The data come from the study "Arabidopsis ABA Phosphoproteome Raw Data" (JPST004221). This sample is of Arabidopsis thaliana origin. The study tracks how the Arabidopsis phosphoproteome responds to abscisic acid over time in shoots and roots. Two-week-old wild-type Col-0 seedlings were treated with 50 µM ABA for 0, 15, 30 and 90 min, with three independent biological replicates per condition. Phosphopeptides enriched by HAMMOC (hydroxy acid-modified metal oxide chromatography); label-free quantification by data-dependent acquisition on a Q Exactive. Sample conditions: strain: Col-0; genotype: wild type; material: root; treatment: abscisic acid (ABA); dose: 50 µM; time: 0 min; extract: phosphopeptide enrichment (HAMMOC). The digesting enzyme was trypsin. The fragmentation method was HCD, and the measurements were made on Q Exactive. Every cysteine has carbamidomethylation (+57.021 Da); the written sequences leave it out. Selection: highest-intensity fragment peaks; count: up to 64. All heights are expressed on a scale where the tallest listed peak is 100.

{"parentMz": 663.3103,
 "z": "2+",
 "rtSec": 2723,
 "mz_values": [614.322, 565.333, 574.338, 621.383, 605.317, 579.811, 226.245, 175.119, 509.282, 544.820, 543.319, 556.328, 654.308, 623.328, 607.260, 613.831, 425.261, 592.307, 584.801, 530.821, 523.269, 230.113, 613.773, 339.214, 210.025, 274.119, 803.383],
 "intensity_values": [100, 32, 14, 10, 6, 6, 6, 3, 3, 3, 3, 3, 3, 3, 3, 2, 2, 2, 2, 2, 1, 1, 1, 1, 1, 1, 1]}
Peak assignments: 175.119 y1 +R; 425.261 y3 +HL; 621.383 y5 +PV; 523.269 y8(2+) +RTS[Phospho]; 579.811 y9(2+) +L; 530.821 y9-H3PO4(2+); 339.214 b3-H3PO4; 607.260 b5-H3PO4; 803.383 b7-H3PO4; 614.322 prec-H3PO4(2+); 654.308 prec-H2O(2+)
Candidates, best first: {"S[Phospho]LRTS[Phospho]PVHLR": "90%", "S[Phospho]LRT[Phospho]SPVHLR": "5%"}
Modified residues: phosphorylation on S1 and phosphorylation on S5
Formula: C50H90N18O20P2
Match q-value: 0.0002
Precursor neutral mass: 1324.606 Da
Order not shown by the fragments: R3-S5, P6-V7, H8-L9